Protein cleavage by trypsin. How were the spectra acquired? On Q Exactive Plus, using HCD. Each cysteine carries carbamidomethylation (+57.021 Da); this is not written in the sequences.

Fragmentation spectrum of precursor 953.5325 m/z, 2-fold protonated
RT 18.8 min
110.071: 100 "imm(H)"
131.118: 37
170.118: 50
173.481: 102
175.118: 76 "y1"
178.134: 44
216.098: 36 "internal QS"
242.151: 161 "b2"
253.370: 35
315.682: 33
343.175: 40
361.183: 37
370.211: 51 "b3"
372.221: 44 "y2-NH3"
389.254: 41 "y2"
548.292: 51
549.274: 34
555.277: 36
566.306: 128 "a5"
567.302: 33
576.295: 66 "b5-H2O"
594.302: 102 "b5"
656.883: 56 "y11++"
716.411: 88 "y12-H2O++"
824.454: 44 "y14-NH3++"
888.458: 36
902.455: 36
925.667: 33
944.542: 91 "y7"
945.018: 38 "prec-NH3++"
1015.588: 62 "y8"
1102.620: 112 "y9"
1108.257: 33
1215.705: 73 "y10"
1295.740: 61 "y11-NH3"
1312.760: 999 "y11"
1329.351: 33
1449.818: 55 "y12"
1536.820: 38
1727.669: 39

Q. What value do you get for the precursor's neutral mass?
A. In daltons, 1905.050, from (m/z − 1.00728) × 2.

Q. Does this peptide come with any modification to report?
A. Yes - hydroxyisobutyrylation on K15.

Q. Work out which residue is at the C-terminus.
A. Arginine, symbol R.

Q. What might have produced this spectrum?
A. LQQSHPLSASQIQVK[hydroxyisobutyryl]R (confidence 0.90)

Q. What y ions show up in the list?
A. y1, y2, y7, y8, y9, y10, y11 and y12.

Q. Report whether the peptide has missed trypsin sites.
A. Zero missed sites.

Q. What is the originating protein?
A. Spectrin alpha chain, non-erythrocytic 1 (Sptan1, P16546), residues 321 to 336.